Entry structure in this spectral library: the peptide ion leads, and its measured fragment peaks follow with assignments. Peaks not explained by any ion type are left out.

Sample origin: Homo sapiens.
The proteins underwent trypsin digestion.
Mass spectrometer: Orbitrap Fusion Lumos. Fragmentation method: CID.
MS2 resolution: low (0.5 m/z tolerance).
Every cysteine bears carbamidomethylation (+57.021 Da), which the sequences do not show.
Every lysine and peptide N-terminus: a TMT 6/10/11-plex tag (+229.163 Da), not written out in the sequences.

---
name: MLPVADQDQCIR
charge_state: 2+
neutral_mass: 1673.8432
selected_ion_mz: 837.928
mass: [333.20,361.17,362.09,431.24,446.28,474.31,475.30,576.23,577.09,642.43,670.39,691.39,713.35,741.30,742.13,801.34,802.28,819.36,820.30,828.79,856.63,934.43,1005.41,1099.51,1100.47,1201.59,1202.78,1296.62,1314.65,1315.58,1387.63,1500.69]
i: [1544,3787,360,233,1197,5093,490,5132,409,300,1235,435,249,901,386,255,732,5034,1868,894,4268,1088,1285,3918,900,10000,3228,356,1952,637,307,314]
label: ["a1","b1","b1 iso1","y3-NH3","a2","b2","b2 iso1","y4","y4 iso1","a4","b4","y5","a5","b5","b5 iso1","y6-H2O","y6-NH3","y6","y6 iso1","parent-H2O++","b6","y7","y8","b8","b8 iso1","y10","y10 iso1","y11-H2O","y11","y11 iso1","b10","b11"]
Conf.: 99%

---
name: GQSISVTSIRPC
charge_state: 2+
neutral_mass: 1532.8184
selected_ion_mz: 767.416
mass: [276.10,287.24,387.30,415.23,416.21,432.25,474.27,484.21,502.28,503.25,545.31,587.39,597.51,629.93,632.25,678.56,684.38,702.35,703.37,733.37,734.45,758.68,773.44,783.45,801.47,802.46,832.57,902.52,919.61,971.61,989.58,1074.61,1084.72,1085.86,1101.62,1119.80,1241.78,1242.91,1247.64,1258.77]
i: [1302,691,621,1926,199,447,716,392,2202,198,486,1210,564,10000,844,1482,984,2019,284,1893,217,3245,298,717,1621,334,1122,1577,4414,1162,1348,233,1089,194,1074,3008,1766,414,620,271]
label: ["y2","b1","a2","b2","b2 iso1","y3","a3","b3-H2O","b3","b3 iso1","y4","a4","b4-H2O","b10++","y5","b11++","b5-H2O","b5","b5 iso1","y6","y6 iso1","parent-H2O++","a6","b6-H2O","b6","b6 iso1","y7","b7","y8","b8-H2O","b8","a9","b9-H2O","b9-H2O iso1","y10-H2O","y10","b10-NH3","b10-NH3 iso1","y11","b10"]
Conf.: 99%